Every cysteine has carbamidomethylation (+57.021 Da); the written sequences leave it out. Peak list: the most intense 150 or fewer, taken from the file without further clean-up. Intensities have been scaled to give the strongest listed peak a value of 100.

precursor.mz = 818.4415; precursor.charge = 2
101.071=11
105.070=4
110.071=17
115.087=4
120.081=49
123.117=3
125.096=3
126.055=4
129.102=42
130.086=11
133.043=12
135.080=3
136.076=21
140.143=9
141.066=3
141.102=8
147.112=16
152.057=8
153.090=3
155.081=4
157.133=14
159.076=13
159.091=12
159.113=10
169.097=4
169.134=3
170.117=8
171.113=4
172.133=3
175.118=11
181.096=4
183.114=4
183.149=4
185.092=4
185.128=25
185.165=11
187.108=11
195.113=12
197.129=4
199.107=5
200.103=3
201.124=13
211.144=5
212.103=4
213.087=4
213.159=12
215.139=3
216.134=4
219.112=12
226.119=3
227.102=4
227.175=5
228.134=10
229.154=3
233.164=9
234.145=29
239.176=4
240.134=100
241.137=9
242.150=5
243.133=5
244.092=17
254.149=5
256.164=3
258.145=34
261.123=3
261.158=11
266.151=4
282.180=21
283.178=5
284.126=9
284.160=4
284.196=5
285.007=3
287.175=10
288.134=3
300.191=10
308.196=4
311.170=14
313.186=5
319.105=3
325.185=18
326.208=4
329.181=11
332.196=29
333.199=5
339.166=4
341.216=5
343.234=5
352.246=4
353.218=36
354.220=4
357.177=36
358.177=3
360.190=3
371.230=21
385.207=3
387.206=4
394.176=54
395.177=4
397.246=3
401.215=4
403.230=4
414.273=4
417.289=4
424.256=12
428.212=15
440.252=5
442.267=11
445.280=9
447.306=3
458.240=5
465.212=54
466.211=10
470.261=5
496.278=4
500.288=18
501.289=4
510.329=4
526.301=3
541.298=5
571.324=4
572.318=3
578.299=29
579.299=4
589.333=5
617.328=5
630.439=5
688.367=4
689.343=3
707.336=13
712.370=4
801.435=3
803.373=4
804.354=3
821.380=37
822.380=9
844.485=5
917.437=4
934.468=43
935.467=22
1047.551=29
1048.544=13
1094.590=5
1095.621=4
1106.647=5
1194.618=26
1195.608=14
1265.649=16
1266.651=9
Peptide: ASVLAFLINELACSK
Confidence: 0.99
Precursor mass error: -1.1 ppm | Species: Homo sapiens | Observed mass: 1634.868 Da
Matched peaks: [(240.13, "b3-18"), (465.21, "y4"), (394.18, "y3"), (120.08, "imm(F)"), (934.47, "y8"), (129.10, "y1-18"), (821.38, "y7"), (353.22, "b4-18"), (357.18, "int. INE"), (258.15, "b3"), (234.15, "y2"), (332.20, "int. LAF"), (1047.55, "y9"), (578.30, "y5"), (1194.62, "y10"), (185.13, "int. LA"), (935.47, "y8 M+1"), (282.18, "int. SVL-18"), (371.23, "b4"), (244.09, "int. NE"), (147.11, "y1"), (1265.65, "y11"), (428.21, "int. NELA"), (157.13, "int. LA-28"), (707.34, "y6"), (159.08, "b2"), (133.04, "imm(C(cam))"), (219.11, "int. AF"), (424.26, "b5-18"), (213.16, "int. VL"), (261.16, "int. FL"), (130.09, "y1-17"), (442.27, "b5"), (185.17, "int. VL-28"), (187.11, "int. SV"), (228.13, "int. IN"), (159.11, "int. SV-28"), (300.19, "int. SVL"), (233.16, "int. FL-28"), (445.28, "int. LAFL"), (241.14, "b3-18 M+1"), (822.38, "y7 M+1"), (1266.65, "y11 M+1"), (227.18, "int. LI"), (470.26, "int. LINE"), (343.23, "a4"), (284.20, "int. VLA"), (341.22, "int. LIN"), (589.33, "b6"), (243.13, "int. EL"), (333.20, "int. LAF M+1"), (354.22, "b4-18 M+1"), (579.30, "y5 M+1"), (395.18, "y3 M+1"), (414.27, "a5"), (169.10, "int. SV-18"), (339.17, "int. INE-18"), (917.44, "y8-17"), (803.37, "y7-18"), (571.32, "b6-18"), (216.13, "y2-18"), (804.35, "y7-17"), (319.11, "int. ACS"), (141.07, "b2-18"), (358.18, "int. INE M+1"), (215.14, "int. EL-28")]

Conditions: Derived from Homo sapiens. The digesting enzyme was trypsin. The method of fragmentation was HCD.